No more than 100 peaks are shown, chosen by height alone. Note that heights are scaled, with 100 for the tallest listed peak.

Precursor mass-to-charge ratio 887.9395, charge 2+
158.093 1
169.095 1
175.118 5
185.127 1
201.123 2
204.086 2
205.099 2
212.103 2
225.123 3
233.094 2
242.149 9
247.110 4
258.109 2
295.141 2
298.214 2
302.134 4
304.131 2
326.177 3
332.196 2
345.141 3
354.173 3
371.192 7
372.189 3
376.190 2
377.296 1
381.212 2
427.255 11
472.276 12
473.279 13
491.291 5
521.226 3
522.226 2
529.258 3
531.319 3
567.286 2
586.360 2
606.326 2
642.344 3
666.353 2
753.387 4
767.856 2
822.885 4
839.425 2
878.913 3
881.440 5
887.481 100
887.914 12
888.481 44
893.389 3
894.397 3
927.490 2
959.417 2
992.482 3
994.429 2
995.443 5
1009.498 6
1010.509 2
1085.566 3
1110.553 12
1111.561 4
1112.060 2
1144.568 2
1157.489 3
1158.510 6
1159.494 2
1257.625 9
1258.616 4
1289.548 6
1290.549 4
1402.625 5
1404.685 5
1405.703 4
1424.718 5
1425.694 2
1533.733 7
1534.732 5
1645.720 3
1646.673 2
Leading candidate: LQEFFTQQFDTSKR - firm
Modifications: none
Elemental formula: C80H119N21O25
Mass error: -2.3 ppm
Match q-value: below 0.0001
Source protein: Bridge-like lipid transfer protein family member 1 (BLTP1, Q2LD37)
Position in protein: 4576-4589
Species: Homo sapiens
Order not shown by the fragments: L1-Q2, T11-K13
Assigned peaks: y1-17 (158.093), y1 (175.118), b2-17 (225.123), b2 (242.149), int(QE) (258.109), int(FF) (295.141), b3 (371.192), y4-18 (473.279), y4 (491.291), y5 (606.326), y6 (753.387), y13-17^2+ (822.885), y7 (881.440), y8-17 (992.482), y8 (1009.498), y8 M+1 (1010.509), y9 (1110.553), y9 M+1 (1111.561), y10 (1257.625), y11 (1404.685), y12 (1533.733), y12 M+1 (1534.732)

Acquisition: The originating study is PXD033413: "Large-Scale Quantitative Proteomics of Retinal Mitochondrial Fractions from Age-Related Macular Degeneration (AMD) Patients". The sample was obtained from Homo sapiens. Sample conditions: material: retinal pigment epithelium, organelle-enriched fraction; clinical group: early AMD (Minnesota Grading System stage 2). Protease used: trypsin. The measurements were made on Orbitrap Fusion Lumos.